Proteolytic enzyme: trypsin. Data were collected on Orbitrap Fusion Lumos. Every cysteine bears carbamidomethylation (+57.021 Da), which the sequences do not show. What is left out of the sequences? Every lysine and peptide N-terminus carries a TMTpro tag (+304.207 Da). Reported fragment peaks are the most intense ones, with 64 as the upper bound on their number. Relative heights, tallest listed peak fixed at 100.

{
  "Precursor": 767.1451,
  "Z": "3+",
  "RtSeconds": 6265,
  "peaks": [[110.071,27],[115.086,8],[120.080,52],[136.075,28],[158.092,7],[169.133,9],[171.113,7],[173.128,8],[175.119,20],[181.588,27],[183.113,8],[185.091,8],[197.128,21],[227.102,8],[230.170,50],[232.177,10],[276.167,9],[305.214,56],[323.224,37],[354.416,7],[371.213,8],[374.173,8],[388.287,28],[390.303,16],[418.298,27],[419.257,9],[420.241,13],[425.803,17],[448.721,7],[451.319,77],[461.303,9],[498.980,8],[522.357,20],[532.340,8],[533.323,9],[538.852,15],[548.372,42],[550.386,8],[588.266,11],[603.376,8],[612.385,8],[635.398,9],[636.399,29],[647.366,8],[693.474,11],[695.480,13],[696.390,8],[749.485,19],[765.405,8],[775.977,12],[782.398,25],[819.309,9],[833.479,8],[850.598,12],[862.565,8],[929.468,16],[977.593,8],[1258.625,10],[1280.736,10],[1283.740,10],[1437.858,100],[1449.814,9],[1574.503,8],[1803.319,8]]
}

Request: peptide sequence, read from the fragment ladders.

The precursor is at m/z 767.1451, its charge is 3+, and its neutral mass is 2298.413 Da.

y series (read from the C-terminus; start 19.018, water plus a proton):
y1 451.319: +432.301 = K(+304.21)
y2 522.357: +71.038 = A
y3 636.399: +114.042 = N
y4 749.485: +113.086 = L/I
y5 862.565: +113.080 = L/I
y6 977.593: +115.028 = D
y ion 1449.814: +472.221 = a stretch of undetermined residues
Interval from the last y ion to the full peptide (MH+): 849.61 = a gap that may be K(+304.21) + L/I, after taking off the terminal +304.21 (this step gives no order)

b series | from N-terminus | start H+ (1.007):
b1 418.298: +417.291 = L/I with the terminal +304.21
b2 850.598: +432.300 = K(+304.21)
b ion 1437.858: +587.260 = a stretch of undetermined residues

Result: LK[gap 472.221]DLLNAK, incomplete where a mass is shown. L stands for leucine or isoleucine, which have the same mass.

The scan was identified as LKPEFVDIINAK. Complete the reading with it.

PEFV weighs 472.232, for the gap of 472.221.
Total: 2298.413 Da calculated, 2298.413 Da from the precursor.

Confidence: almost certain
Explained peaks: 120.080 -> immonium F, 305.214 -> intact tag, 374.173 -> internal-PEF, 390.303 -> a1, 418.298 -> b1, 425.803 -> b2++, 451.319 -> y1, 522.357 -> y2, 538.852 -> b4++, 588.266 -> internal-PEFVD, 603.376 -> b5-H2O++, 612.385 -> b5++, 636.399 -> y3, 749.485 -> y4, 775.977 -> b8++, 850.598 -> b2, 862.565 -> y5, 977.593 -> y6, 1437.858 -> b7, 1449.814 -> y10